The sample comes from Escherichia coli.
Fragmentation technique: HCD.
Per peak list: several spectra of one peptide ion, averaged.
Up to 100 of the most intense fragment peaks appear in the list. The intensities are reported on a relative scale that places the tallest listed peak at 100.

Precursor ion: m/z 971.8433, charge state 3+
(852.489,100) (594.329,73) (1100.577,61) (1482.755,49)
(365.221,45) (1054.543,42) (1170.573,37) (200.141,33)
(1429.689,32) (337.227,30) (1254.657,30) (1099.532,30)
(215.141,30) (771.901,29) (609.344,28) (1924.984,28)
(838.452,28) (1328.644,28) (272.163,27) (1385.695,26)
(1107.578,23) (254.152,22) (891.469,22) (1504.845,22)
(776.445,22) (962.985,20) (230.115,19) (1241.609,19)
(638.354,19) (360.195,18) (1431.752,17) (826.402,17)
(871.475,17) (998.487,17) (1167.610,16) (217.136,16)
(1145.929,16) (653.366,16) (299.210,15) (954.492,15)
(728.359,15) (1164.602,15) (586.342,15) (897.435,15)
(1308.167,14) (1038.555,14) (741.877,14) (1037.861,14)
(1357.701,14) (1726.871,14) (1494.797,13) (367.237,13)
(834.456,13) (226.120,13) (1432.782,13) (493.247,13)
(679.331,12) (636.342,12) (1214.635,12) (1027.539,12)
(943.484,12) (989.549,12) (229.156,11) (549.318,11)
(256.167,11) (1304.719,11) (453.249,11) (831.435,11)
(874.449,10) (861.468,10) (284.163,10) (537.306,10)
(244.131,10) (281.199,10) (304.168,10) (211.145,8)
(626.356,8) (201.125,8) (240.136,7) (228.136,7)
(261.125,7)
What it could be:
1) AKVGMVFQKPTPFPMSIYDNIAFGVR (almost certain, 99%)
Mods: none
Formula: C136H209N33O34S2
Share of listed intensity explained: 33%
From protein: Phosphate import ATP-binding protein PstB (pstB, P0AAH0)
Residues the ladder does not order: A1-K2, G4-V6, F7-Q8, P10-T11, P12-F13, N20-I21, A22-R26
Assigned peaks: [(200.141, "b2"), (281.199, "b3-H2O"), (299.210, "b3"), (304.168, "internal FGV"), (549.318, "y5"), (586.342, "b6"), (594.329, "b11^2+"), (741.877, "y13^2+"), (776.445, "y7"), (861.468, "b8"), (874.449, "y8-NH3"), (891.469, "y8"), (954.492, "y17-NH3^2+"), (962.985, "y17^2+"), (989.549, "b9"), (1054.543, "y9"), (1164.602, "y20^2+"), (1167.610, "y10"), (1254.657, "y11"), (1308.167, "y23^2+"), (1357.701, "y24^2+"), (1385.695, "y12"), (1482.755, "y13"), (1726.871, "y15"), (1924.984, "y17")]